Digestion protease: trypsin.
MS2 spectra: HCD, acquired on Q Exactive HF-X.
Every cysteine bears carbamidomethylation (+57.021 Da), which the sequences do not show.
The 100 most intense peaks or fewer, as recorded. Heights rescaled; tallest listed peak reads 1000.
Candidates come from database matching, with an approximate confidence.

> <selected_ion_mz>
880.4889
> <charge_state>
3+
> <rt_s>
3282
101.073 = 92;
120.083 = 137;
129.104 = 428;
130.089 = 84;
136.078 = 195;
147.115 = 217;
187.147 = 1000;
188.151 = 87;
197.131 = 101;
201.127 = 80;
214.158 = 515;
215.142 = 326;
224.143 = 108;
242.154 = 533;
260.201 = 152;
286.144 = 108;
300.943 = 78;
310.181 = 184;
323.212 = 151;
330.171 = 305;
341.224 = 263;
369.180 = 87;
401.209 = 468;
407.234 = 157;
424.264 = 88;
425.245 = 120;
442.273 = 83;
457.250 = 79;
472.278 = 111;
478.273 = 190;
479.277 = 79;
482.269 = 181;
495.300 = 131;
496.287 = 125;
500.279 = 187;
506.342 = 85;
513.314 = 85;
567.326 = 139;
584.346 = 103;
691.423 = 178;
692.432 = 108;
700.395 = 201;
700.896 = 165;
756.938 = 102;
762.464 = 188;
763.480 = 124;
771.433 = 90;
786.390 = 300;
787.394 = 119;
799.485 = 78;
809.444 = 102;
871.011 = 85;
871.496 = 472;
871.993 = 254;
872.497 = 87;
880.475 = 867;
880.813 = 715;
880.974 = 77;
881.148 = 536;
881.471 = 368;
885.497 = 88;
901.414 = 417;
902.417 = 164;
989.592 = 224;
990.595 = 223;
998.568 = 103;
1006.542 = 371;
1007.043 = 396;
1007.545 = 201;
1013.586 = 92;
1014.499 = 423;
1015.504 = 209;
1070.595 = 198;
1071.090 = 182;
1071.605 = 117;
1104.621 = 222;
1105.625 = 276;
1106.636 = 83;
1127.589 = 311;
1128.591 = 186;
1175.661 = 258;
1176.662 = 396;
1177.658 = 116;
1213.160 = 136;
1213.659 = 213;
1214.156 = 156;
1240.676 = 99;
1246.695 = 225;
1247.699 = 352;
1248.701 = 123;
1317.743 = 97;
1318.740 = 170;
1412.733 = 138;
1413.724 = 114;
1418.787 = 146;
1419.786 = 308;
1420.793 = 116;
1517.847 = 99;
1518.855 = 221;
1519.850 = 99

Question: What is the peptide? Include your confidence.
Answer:
- TIDAVKPFLNKGDILIDGGNTFYK - 0.99

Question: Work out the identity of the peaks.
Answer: immonium F (120.083) | y1-H2O (129.104) | y1-NH3 (130.089) | immonium Y (136.078) | y1 (147.115) | a2 (187.147) | a2 M+1 (188.151) | b2-H2O (197.131) | b2 (215.142) | DAV internal (286.144) | y2 (310.181) | b3 (330.171) | b4 (401.209) | y3 (457.250) | b5-H2O (482.269) | b5 (500.279) | b13²⁺ (700.395) | b13²⁺ M+1 (700.896) | b14²⁺ (756.938) | y7 (786.390) | y7 M+1 (787.394) | y8 (901.414) | y8 M+1 (902.417) | y18²⁺ (1006.542) | y18²⁺ M+1 (1007.043) | y18²⁺ M+2 (1007.545) | y9 (1014.499) | y9 M+1 (1015.504) | y19²⁺ (1070.595) | y19²⁺ M+1 (1071.090) | y10 (1127.589) | y10 M+1 (1128.591) | y22²⁺ (1213.160) | y22²⁺ M+1 (1213.659) | y22²⁺ M+2 (1214.156) | y11 (1240.676) | y13 (1412.733) | y13 M+1 (1413.724)
Likely interfering peptide: QIVTAAADGGIAGQFVLK/2 at m/z 880.01, with b2 (242.154) | y2 (260.201) | b3 (341.224) | b4 (442.273) | y4 (506.342) | b5 (513.314) | b6 (584.346) | y6 (691.423) | y7 (762.464) | y10 (989.592) | y11 (1104.621) | y12 (1175.661) | y13 (1246.695) | y14 (1317.743) | y15 (1418.787) | y16 (1517.847)